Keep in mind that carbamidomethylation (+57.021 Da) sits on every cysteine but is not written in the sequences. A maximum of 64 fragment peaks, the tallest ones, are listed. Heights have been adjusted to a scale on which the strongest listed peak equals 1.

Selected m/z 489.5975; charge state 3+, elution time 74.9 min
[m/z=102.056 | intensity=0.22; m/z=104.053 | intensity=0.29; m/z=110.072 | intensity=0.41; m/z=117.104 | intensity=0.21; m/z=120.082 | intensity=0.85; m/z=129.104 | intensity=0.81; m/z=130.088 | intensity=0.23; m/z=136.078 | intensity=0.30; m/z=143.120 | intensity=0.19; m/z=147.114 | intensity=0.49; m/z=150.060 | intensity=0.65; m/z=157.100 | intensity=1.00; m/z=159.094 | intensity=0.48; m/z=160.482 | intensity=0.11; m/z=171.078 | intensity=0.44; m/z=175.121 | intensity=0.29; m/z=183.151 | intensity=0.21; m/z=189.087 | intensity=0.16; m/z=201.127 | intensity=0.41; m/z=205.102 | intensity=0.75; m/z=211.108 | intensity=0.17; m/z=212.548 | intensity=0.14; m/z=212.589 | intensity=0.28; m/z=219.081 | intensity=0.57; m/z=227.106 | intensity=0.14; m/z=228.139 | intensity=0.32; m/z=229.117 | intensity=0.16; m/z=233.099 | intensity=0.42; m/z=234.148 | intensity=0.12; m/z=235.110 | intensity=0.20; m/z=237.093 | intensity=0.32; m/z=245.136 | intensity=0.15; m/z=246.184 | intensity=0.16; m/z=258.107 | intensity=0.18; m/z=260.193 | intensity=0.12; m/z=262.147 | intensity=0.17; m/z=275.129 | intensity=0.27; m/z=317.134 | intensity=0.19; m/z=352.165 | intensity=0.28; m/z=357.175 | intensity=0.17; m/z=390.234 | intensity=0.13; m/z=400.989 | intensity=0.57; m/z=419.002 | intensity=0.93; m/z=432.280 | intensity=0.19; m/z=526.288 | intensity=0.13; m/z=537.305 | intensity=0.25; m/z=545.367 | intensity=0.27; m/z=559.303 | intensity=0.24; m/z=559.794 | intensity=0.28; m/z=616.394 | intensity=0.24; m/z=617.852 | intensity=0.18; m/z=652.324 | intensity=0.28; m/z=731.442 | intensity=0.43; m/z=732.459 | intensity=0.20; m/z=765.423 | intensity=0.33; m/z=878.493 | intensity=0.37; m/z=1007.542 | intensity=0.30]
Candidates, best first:
  TMVQELLDFKDK, probability 99%
Precursor error: +15.0 ppm
Backbone bonds with an ion: 8 of 11
Order not shown by the fragments: T1-M2, V3-Q4, K10-D11
Explained peaks:
[m/z=102.056 | intensity=0.22 | annotation=imm. E; m/z=104.053 | intensity=0.29 | annotation=imm. M; m/z=110.072 | intensity=0.41 | annotation=unassigned; m/z=117.104 | intensity=0.21 | annotation=unassigned; m/z=120.082 | intensity=0.85 | annotation=imm. F; m/z=129.104 | intensity=0.81 | annotation=y1-H2O; m/z=130.088 | intensity=0.23 | annotation=y1-NH3; m/z=136.078 | intensity=0.30 | annotation=unassigned; m/z=143.120 | intensity=0.19 | annotation=unassigned; m/z=147.114 | intensity=0.49 | annotation=y1; m/z=150.060 | intensity=0.65 | annotation=unassigned; m/z=157.100 | intensity=1.00 | annotation=unassigned; m/z=159.094 | intensity=0.48 | annotation=unassigned; m/z=160.482 | intensity=0.11 | annotation=unassigned; m/z=171.078 | intensity=0.44 | annotation=unassigned; m/z=175.121 | intensity=0.29 | annotation=unassigned; m/z=183.151 | intensity=0.21 | annotation=unassigned; m/z=189.087 | intensity=0.16 | annotation=unassigned; m/z=201.127 | intensity=0.41 | annotation=unassigned; m/z=205.102 | intensity=0.75 | annotation=a2; m/z=211.108 | intensity=0.17 | annotation=unassigned; m/z=212.548 | intensity=0.14 | annotation=unassigned; m/z=212.589 | intensity=0.28 | annotation=unassigned; m/z=219.081 | intensity=0.57 | annotation=unassigned; m/z=227.106 | intensity=0.14 | annotation=unassigned; m/z=228.139 | intensity=0.32 | annotation=unassigned; m/z=229.117 | intensity=0.16 | annotation=unassigned; m/z=233.099 | intensity=0.42 | annotation=b2; m/z=234.148 | intensity=0.12 | annotation=unassigned; m/z=235.110 | intensity=0.20 | annotation=unassigned; m/z=237.093 | intensity=0.32 | annotation=unassigned; m/z=245.136 | intensity=0.15 | annotation=unassigned; m/z=246.184 | intensity=0.16 | annotation=unassigned; m/z=258.107 | intensity=0.18 | annotation=unassigned; m/z=260.193 | intensity=0.12 | annotation=unassigned; m/z=262.147 | intensity=0.17 | annotation=unassigned; m/z=275.129 | intensity=0.27 | annotation=unassigned; m/z=317.134 | intensity=0.19 | annotation=unassigned; m/z=352.165 | intensity=0.28 | annotation=unassigned; m/z=357.175 | intensity=0.17 | annotation=internal VQE; m/z=390.234 | intensity=0.13 | annotation=y3; m/z=400.989 | intensity=0.57 | annotation=unassigned; m/z=419.002 | intensity=0.93 | annotation=unassigned; m/z=432.280 | intensity=0.19 | annotation=unassigned; m/z=526.288 | intensity=0.13 | annotation=unassigned; m/z=537.305 | intensity=0.25 | annotation=y4; m/z=545.367 | intensity=0.27 | annotation=unassigned; m/z=559.303 | intensity=0.24 | annotation=y9-H2O++; m/z=559.794 | intensity=0.28 | annotation=y9-NH3++; m/z=616.394 | intensity=0.24 | annotation=unassigned; m/z=617.852 | intensity=0.18 | annotation=unassigned; m/z=652.324 | intensity=0.28 | annotation=y5; m/z=731.442 | intensity=0.43 | annotation=unassigned; m/z=732.459 | intensity=0.20 | annotation=unassigned; m/z=765.423 | intensity=0.33 | annotation=y6; m/z=878.493 | intensity=0.37 | annotation=y7; m/z=1007.542 | intensity=0.30 | annotation=y8]

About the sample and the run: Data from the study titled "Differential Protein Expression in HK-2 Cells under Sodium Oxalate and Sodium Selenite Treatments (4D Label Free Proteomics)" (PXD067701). Species of origin: Homo sapiens. Sample conditions: strain: HK-2; material: cells; treatment: sodium oxalate. Digestion was done with trypsin. Setup: Q Exactive, HCD.